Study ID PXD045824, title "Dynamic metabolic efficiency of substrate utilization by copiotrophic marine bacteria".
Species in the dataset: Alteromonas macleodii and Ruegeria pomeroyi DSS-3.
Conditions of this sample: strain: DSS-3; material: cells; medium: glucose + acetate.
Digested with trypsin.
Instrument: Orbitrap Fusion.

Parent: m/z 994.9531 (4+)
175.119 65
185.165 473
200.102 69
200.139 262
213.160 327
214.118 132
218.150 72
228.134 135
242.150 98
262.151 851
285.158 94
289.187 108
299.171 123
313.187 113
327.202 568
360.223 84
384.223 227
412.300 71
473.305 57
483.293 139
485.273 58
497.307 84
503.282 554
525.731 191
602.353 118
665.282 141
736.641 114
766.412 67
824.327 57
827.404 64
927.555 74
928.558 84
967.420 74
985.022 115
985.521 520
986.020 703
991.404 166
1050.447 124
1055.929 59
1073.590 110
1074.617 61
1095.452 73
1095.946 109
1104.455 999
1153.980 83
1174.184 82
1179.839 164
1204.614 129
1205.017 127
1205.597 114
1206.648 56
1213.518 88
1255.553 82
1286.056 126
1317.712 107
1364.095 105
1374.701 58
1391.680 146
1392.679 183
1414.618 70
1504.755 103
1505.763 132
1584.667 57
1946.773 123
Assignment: IVNIGNQASDHTGVYTVPEGNYFFMGDNRDNSSDSR
Certainty: 0.90
Molecular formula: C168H250N50O61S; Theoretical neutral mass: 3975.7718 Da; Intensity explained: 55%; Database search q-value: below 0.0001; Source protein: Signal peptidase I (lepB, Q5LNK4); Location: 196-231; Protein's organism: Ruegeria pomeroyi
Annotated peaks:
175.119	y1
262.151	y2
665.282	y6
1050.447	y9
525.731	y9^2+
991.404	y17^2+
1055.929	y18^2+
1104.455	y19^2+
736.641	y19^3+
1153.980	y20^2+
1286.056	y22^2+
1364.095	y24^2+
1414.618	y25^2+
1179.839	y32^3+
1255.553	y34^3+
213.160	b2
327.202	b3
497.307	b5
1095.452	y19-H2O^2+
1095.946	y19-NH3^2+
827.404	b16-NH3^2+
185.165	a2
200.102	int QA
200.139	int NI-CO
214.118	int VN
228.134	int NI
285.158	int NIG
384.223	int VNIG